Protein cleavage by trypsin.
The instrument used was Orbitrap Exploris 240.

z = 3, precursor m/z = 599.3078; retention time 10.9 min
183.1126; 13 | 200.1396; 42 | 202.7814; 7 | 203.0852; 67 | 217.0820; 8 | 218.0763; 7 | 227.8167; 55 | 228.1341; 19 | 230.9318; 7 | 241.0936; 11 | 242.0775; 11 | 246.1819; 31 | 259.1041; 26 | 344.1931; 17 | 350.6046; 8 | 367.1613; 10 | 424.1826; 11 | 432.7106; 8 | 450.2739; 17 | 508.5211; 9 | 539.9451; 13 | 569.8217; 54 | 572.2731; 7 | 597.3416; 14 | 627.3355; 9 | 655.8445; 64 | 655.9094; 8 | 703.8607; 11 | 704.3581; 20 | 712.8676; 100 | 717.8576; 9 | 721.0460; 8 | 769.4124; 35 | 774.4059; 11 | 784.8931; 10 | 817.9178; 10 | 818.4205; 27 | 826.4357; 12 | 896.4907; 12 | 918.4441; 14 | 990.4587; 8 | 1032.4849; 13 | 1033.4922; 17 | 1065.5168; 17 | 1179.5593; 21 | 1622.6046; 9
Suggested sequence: GSNLNGDTGRNIFGFVK
Match probability: 99%
Modifications: none
Precursor mass error: +0.2 ppm
Intensity explained: 54%
Peak assignments:
712.8676  y13^2+
655.8445  y12^2+
569.8217  y10^2+
200.1396  internal NL-CO
769.4124  y14^2+
246.1819  y2
259.1041  b3
704.3581  y13-NH3^2+
228.1341  internal NL
450.2739  y4
597.3416  y5
826.4357  y15^2+
703.8607  y13-H2O^2+
242.0775  b3-NH3
241.0936  b3-H2O
817.9178  y15-NH3^2+
627.3355  y11^2+
217.0820  internal DT